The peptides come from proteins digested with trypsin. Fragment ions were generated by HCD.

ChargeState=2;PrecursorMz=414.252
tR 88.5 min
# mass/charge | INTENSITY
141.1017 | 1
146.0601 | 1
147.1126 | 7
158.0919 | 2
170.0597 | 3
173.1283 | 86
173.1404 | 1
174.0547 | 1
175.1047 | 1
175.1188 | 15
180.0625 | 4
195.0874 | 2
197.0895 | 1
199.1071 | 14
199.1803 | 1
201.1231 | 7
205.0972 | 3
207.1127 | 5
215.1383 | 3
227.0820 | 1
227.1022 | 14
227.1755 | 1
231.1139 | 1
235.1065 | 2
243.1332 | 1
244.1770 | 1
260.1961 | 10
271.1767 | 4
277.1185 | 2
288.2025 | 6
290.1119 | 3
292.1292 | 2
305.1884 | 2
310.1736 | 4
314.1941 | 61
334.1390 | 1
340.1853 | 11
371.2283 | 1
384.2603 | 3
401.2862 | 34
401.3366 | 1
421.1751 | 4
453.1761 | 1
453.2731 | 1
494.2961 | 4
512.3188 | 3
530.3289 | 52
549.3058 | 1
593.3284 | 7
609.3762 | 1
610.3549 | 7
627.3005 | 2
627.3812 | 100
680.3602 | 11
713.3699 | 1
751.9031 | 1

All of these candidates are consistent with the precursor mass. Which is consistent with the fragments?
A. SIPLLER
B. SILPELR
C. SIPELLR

Select C (SIPELLR). Ion matches (b and y): 5 for A, 5 for B and 7 for C.

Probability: 99%
Identified fragments:
mz,ion
627.3812,y5
173.1283,a2
314.1941,y5++
530.3289,y4
401.2862,y3
175.1188,y1
227.1022,internal PE
199.1071,internal PE-CO
340.1853,internal IPE
201.1231,b2
610.3549,y5-NH3
288.2025,y2
271.1767,y2-NH3
215.1383,internal EL-CO
384.2603,y3-NH3
512.3188,y4-H2O
158.0919,y1-NH3
305.1884,y5-H2O++
243.1332,internal EL
609.3762,y5-H2O
227.1755,internal LL
453.2731,internal IPEL
199.1803,internal LL-CO